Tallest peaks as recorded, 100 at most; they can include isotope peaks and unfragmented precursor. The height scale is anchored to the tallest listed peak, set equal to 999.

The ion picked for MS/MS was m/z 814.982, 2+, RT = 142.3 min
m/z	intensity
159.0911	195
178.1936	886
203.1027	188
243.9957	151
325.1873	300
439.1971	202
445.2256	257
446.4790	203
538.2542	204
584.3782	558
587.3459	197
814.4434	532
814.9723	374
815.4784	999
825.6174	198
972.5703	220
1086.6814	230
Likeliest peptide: TTLEVLQLFPINIK, highly likely, 90%
Mods: none
Monoisotopic mass: 1627.9549 Da
Share of listed intensity explained: 26%
Cleavages seen: 4 of 13
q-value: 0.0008
Measured neutral mass: 1627.949 Da
Peak annotations:
- b2, 203.1027
- internal-PIN, 325.1873
- b4, 445.2256
- y5, 584.3782
- y8, 972.5703

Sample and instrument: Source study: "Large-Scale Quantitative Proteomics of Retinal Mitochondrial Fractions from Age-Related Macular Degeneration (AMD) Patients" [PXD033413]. Derived from Homo sapiens. Sample details: material: retinal pigment epithelium, organelle-enriched fraction; clinical group: no AMD (Minnesota Grading System stage 1). The enzyme used for digestion was trypsin. Spectrometer: Orbitrap Fusion Lumos.